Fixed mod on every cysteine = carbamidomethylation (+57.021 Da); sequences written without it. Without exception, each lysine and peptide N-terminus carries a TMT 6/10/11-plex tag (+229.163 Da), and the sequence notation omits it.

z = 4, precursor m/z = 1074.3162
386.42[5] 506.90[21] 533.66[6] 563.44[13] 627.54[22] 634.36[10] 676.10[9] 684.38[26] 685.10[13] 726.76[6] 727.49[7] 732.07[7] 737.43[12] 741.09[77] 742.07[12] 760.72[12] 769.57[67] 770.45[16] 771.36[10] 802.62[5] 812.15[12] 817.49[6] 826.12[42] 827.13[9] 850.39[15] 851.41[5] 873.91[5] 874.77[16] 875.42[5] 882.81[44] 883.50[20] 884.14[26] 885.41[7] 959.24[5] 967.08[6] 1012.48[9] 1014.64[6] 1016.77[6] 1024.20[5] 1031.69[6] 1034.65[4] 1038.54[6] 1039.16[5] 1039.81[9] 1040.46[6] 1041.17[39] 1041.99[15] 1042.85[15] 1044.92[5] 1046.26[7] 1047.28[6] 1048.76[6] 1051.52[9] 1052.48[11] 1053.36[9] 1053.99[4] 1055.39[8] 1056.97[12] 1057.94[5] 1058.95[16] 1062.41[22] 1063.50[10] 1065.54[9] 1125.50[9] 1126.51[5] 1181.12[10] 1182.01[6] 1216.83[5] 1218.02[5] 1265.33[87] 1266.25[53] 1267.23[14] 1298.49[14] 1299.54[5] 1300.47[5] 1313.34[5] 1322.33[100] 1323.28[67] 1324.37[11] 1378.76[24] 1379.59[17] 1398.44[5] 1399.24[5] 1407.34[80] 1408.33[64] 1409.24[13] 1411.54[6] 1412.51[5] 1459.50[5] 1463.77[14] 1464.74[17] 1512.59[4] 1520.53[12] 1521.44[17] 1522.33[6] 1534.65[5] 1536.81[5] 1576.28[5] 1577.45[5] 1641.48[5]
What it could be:
* FQEHLQLQNLGINPANIGFSTLTMESDKFICIR with an M+1 precursor: likely
Neutral mass: 4293.236 Da (M+1 peak)
Peak labels:
b4²⁺: 386.42
b6²⁺: 506.90
b7²⁺: 563.44
b8²⁺: 627.54
b3: 634.36
b9²⁺: 684.38
b10²⁺: 741.09
b11²⁺: 769.57
b12²⁺: 826.12
b13²⁺: 882.81
b15²⁺: 967.08
b6: 1012.48
b16²⁺: 1024.20
y15²⁺: 1039.16
y26³⁺: 1056.97
y6: 1065.54
b7: 1125.50
b7 iso1: 1126.51
y18²⁺: 1181.12
y19²⁺: 1216.83
y20²⁺: 1265.33
y21²⁺: 1322.33
y22²⁺ or y9-H2O: 1378.76
y23²⁺: 1407.34
y24²⁺ or b10-NH3: 1463.77
y27²⁺: 1641.48

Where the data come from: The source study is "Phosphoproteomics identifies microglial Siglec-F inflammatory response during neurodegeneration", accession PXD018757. Sampled organism(s): Mus musculus. Experimental condition: method: TMT labelled, phosphopeptide enrichment, LC-MS/MS. Protease for the digest: trypsin. Fragmented using CID. Fragment m/z values are accurate only to about 0.5.